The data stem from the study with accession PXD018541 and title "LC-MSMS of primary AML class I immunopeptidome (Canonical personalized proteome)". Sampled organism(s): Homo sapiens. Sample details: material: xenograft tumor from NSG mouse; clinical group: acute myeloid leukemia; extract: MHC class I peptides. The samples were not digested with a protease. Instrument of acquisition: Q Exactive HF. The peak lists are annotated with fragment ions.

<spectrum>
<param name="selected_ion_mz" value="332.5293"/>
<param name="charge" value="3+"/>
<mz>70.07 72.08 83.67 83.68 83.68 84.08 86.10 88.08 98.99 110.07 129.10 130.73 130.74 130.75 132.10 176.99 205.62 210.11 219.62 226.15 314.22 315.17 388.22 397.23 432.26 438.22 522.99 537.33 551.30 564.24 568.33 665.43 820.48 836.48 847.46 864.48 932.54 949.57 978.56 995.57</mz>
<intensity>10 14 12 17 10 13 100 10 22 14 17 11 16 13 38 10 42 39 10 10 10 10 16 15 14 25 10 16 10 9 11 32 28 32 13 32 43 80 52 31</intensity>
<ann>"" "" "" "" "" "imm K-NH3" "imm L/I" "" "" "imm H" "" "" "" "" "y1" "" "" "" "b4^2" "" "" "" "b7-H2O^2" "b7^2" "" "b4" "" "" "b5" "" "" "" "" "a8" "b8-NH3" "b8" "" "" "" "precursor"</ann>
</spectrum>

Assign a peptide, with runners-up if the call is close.
#1 GRSHIKNAL (99%)